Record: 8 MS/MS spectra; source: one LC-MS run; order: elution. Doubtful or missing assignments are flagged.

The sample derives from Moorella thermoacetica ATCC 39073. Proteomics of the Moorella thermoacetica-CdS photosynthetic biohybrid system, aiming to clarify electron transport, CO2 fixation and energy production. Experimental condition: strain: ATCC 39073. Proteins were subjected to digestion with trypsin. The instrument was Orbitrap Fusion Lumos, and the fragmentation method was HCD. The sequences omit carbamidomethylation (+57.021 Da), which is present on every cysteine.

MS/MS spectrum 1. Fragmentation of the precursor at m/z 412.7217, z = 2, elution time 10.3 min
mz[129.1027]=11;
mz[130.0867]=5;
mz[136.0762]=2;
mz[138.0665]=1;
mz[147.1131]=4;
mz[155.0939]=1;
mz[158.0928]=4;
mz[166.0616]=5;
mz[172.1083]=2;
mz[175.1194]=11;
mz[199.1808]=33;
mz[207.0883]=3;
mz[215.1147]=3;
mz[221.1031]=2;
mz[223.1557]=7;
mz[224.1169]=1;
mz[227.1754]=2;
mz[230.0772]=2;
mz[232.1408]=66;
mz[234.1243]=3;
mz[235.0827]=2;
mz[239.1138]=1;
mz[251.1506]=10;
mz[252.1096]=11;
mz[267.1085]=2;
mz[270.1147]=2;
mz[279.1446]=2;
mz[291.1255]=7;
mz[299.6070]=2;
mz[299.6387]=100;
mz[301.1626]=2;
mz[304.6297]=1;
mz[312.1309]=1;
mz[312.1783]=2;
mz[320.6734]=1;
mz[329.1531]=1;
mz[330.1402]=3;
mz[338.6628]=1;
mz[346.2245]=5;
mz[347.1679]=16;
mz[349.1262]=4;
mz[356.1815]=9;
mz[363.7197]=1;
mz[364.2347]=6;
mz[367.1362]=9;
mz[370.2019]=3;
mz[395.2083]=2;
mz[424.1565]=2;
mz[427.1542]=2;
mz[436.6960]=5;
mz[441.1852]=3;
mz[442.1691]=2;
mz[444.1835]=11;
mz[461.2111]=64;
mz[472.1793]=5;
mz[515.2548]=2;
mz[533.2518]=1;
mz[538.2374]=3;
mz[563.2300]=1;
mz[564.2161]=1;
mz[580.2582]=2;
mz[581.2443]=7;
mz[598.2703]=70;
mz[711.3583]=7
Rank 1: IHINGDR [45%]
Assignments: y1-NH3 = 158.0928, y1 = 175.1194, a2 = 223.1557, b2 = 251.1506, y3-NH3 = 330.1402, b3-H2O = 346.2245, y3 = 347.1679, y6++ = 356.1815, b3 = 364.2347, y4-NH3 = 444.1835, y4 = 461.2111, y6 = 711.3583

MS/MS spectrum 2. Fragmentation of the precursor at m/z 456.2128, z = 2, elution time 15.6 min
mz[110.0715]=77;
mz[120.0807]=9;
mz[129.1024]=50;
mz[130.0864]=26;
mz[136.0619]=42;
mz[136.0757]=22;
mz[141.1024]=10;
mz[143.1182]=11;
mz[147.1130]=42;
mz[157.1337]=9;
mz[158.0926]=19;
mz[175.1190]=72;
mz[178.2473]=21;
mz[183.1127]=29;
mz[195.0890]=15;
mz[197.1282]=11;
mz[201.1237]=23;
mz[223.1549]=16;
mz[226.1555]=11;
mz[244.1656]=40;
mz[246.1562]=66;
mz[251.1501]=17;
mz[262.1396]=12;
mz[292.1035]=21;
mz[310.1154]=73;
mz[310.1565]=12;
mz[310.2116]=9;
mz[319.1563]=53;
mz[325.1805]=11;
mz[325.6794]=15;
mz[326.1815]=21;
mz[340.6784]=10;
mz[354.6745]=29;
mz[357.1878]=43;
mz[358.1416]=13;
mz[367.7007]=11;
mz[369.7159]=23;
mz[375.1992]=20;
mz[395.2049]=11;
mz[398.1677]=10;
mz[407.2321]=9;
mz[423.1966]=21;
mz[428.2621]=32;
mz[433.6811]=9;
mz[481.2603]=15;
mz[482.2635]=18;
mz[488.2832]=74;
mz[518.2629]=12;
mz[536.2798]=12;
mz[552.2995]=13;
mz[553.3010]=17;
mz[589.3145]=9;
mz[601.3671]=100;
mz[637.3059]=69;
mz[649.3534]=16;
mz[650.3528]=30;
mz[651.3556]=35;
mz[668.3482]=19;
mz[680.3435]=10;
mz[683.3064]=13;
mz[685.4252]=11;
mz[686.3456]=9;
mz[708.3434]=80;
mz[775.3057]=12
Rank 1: EVM(+15.99)EYPK [90%]
Assignments: y1-H2O = 129.1024, y1-NH3 = 130.0864, immonium Y = 136.0757, y1 = 147.1130, a2 = 201.1237, y2-H2O = 226.1555, y2 = 244.1656, b3-H2O = 358.1416, y3 = 407.2321, y4-H2O = 518.2629, y5 = 683.3064

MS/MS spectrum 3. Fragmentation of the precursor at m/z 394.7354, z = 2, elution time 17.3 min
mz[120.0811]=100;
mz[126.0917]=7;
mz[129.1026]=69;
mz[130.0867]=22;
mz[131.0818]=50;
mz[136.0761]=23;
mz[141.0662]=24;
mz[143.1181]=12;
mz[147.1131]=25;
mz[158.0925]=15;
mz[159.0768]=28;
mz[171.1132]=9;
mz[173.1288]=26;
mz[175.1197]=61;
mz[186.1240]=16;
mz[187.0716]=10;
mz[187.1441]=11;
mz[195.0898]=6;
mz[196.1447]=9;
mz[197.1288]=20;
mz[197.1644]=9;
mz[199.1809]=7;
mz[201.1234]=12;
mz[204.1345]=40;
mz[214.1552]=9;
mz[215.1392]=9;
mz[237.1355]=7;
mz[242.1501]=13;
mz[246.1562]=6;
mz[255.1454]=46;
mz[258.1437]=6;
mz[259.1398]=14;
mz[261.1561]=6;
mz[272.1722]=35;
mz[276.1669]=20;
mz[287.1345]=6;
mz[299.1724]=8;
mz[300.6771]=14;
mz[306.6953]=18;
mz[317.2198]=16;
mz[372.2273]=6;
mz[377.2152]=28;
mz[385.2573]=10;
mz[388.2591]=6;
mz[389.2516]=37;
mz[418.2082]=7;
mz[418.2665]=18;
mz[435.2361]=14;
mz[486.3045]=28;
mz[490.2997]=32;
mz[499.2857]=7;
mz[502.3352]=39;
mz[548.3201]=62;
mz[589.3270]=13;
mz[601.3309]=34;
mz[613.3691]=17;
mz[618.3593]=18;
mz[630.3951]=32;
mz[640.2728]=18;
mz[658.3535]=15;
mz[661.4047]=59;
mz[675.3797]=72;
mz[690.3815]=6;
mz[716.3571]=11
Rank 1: LGQLTTR [95%]
Assignments: a2 = 143.1181, y1-NH3 = 158.0925, b2 = 171.1132, y1 = 175.1197, y2-NH3 = 259.1398, y2 = 276.1669, b3 = 299.1724, y5-H2O++ = 300.6771, y3 = 377.2152, y4 = 490.2997, y5-NH3 = 601.3309, y5 = 618.3593, y6-NH3 = 658.3535, y6 = 675.3797

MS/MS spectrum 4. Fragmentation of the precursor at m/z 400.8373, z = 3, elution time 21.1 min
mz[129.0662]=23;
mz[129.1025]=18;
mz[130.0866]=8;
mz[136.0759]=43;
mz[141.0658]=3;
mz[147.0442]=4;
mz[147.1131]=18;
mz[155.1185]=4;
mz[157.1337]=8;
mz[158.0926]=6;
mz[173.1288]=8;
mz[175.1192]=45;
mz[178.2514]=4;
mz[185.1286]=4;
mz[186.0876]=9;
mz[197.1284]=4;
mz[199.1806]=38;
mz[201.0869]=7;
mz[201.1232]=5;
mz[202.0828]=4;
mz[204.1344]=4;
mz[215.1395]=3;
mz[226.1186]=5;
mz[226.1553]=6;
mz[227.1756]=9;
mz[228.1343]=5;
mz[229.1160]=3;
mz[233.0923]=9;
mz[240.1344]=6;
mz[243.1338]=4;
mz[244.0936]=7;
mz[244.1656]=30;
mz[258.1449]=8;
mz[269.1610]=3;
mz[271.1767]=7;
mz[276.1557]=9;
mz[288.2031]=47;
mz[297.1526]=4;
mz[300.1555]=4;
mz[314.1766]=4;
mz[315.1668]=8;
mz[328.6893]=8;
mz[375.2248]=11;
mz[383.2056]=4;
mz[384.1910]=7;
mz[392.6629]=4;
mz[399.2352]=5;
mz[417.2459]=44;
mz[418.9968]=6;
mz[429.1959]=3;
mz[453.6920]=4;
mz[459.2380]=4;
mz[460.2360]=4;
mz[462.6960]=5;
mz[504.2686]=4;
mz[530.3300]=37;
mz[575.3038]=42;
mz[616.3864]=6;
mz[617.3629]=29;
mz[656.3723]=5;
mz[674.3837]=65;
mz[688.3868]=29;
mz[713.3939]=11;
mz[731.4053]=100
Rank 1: no reliable match
Seems to contain ions of: AGGSLEIR (2+, m/z 401.72): b2 = 129.0662, y1 = 175.1192, b3 = 186.0876, y2 = 288.2031, y3 = 417.2459, y4 = 530.3300, y5 = 617.3629, y6 = 674.3837, y7 = 731.4053

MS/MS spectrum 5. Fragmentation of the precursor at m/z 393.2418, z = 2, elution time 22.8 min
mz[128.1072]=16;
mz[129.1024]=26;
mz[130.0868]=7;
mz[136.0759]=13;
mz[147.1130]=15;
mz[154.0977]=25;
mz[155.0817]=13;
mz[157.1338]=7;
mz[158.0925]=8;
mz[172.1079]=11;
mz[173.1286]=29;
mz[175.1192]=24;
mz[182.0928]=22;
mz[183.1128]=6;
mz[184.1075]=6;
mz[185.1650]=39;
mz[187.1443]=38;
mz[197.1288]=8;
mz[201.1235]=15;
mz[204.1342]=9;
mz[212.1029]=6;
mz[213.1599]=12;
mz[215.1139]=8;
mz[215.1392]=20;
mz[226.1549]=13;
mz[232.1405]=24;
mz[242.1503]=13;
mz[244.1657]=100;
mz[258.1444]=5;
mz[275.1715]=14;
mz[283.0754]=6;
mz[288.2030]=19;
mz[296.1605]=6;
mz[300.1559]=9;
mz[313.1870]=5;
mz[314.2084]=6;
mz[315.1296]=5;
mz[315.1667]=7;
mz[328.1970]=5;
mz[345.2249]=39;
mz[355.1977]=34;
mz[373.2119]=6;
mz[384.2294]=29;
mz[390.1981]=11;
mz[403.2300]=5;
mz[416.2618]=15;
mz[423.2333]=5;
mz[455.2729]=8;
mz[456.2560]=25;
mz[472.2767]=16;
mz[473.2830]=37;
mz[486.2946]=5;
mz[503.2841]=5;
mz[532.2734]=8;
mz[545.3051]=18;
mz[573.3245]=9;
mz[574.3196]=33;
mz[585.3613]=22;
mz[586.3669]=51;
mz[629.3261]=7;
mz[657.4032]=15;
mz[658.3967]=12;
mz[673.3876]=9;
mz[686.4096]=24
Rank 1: VTLVEPK [98%]
Assignments: y1-H2O = 129.1024, y1-NH3 = 130.0868, y1 = 147.1130, a2 = 173.1286, b2-H2O = 183.1128, b2 = 201.1235, y2-H2O = 226.1549, y2 = 244.1657, b3 = 314.2084, y3-H2O = 355.1977, y3 = 373.2119, y4 = 472.2767, y5 = 585.3613, y6 = 686.4096
Another precursor seems to contribute: IVALDAGK (2+, m/z 393.74): y2 = 204.1342, b2 = 213.1599, y3 = 275.1715, y4 = 390.1981, y5 = 503.2841, y6 = 574.3196, y7 = 673.3876

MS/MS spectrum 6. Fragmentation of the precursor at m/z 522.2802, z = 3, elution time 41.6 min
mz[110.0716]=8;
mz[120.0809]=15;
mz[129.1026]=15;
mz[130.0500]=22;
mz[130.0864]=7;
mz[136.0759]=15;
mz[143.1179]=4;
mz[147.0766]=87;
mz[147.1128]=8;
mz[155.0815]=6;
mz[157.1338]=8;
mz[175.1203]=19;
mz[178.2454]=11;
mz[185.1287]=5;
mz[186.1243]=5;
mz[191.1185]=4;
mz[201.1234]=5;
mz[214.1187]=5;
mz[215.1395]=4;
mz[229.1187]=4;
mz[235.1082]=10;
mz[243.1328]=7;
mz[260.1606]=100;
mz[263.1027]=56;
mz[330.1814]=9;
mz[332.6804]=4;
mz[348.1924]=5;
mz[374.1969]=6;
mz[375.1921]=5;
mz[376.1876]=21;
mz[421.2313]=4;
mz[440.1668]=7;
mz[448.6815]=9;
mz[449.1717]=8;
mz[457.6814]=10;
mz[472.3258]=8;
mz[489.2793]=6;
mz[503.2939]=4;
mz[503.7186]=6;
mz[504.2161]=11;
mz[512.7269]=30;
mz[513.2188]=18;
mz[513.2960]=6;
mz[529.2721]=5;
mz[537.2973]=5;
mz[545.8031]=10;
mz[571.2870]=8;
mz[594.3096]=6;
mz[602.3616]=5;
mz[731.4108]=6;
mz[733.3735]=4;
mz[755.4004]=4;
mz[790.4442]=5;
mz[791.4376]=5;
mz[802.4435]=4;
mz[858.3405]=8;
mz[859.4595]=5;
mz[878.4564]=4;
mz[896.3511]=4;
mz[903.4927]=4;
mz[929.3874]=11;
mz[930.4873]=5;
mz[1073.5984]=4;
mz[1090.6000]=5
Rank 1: VNFNPATVKGSQFR [55%]
Assignments: immonium F = 120.0809, y1 = 175.1203, a2 = 186.1243, b2 = 214.1187, y10-NH3++ = 537.2973, y10++ = 545.8031, y5 = 594.3096, y13++ = 733.3735, y10 = 1090.6000

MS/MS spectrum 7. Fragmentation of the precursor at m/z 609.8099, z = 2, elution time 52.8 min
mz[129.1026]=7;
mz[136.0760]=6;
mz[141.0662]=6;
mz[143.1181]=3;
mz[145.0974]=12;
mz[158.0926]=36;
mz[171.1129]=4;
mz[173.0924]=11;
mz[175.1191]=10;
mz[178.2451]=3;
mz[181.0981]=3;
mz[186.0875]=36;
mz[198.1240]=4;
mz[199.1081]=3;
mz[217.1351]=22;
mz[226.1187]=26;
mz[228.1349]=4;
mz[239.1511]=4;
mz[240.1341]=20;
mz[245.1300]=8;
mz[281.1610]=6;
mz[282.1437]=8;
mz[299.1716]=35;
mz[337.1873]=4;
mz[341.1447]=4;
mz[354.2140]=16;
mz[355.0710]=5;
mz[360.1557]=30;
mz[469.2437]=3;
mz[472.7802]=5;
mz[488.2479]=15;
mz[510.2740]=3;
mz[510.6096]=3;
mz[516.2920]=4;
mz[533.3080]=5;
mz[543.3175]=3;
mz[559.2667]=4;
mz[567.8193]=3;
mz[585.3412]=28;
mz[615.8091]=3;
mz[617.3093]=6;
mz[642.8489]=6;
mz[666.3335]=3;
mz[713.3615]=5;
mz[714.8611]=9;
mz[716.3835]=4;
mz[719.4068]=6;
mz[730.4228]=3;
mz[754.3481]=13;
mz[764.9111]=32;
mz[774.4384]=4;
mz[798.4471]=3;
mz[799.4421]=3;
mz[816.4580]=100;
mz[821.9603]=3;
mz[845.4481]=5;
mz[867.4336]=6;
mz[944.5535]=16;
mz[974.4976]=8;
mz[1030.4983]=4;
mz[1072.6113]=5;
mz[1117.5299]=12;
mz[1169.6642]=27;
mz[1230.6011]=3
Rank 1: MLEDLTGVNAR [65%]
Assignments: y1-NH3 = 158.0926, y1 = 175.1191, a2 = 217.1351, b2 = 245.1300, y5 = 516.2920, y7 = 730.4228, y8 = 845.4481, y9 = 974.4976
Another precursor seems to contribute: TALNPTISYLHEPSER (3+, m/z 609.98): b2 = 173.0924, y4 = 488.2479, y6 = 754.3481, y7 = 867.4336, y8 = 1030.4983, y9 = 1117.5299

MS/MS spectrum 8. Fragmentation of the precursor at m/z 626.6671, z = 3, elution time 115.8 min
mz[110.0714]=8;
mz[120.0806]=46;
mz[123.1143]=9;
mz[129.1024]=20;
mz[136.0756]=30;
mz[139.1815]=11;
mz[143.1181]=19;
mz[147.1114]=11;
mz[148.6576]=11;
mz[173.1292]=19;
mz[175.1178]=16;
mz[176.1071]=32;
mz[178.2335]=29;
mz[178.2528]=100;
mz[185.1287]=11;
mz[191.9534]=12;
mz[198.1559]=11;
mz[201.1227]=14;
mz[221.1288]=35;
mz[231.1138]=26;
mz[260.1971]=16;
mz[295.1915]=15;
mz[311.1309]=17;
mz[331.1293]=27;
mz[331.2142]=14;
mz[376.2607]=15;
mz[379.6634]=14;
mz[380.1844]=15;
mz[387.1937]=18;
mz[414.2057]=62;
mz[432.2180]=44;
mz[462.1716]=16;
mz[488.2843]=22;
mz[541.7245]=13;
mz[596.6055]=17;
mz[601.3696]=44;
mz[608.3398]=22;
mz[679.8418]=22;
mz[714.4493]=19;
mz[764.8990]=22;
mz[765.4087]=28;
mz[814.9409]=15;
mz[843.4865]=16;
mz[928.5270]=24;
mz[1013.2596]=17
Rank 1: unidentified